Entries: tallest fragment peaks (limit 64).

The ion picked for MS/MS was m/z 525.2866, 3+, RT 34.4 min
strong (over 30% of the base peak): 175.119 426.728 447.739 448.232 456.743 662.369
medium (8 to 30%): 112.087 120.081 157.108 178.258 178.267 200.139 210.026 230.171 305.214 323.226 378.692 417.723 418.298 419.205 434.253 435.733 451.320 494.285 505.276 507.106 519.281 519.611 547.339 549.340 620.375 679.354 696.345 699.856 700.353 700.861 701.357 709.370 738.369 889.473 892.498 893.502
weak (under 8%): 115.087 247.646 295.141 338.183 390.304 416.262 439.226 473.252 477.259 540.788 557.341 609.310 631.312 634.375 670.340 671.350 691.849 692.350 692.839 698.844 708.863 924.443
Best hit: (+304.21)-LEDFRDYRR (very high)
Molecular formula: C63[13C]7H109N19[15N]2O20 | Explained intensity: 53%
Fragment annotation: imm(R-NH3) at 112.087, imm(F) at 120.081, y(1)-H2O at 157.108, y(1) at 175.119, y(3)^2 at 247.646, tag ion at 305.214, a(1) at 390.304, b(1) at 418.298, int DFR at 419.205, y(6)-H2O^2 at 447.739, y(6)-NH3^2 at 448.232, y(6)^2 at 456.743, y(3)-NH3 at 477.259, y(3) at 494.285, precursor-H2O^3 at 519.281, precursor-NH3^3 at 519.611, b(6)^2 at 540.788, b(2) at 547.339, y(4) at 609.310, a(3) at 634.375, b(3) at 662.369, b(8)-NH3^2 at 691.849, b(8)-NH3^2 M+1 at 692.350

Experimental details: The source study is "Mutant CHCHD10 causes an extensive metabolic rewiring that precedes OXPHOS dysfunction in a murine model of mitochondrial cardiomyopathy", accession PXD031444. Species sampled: Mus musculus. Protease for the digest: trypsin. The peptide ions were fragmented by HCD; the mass spectrometer was Orbitrap Fusion Lumos.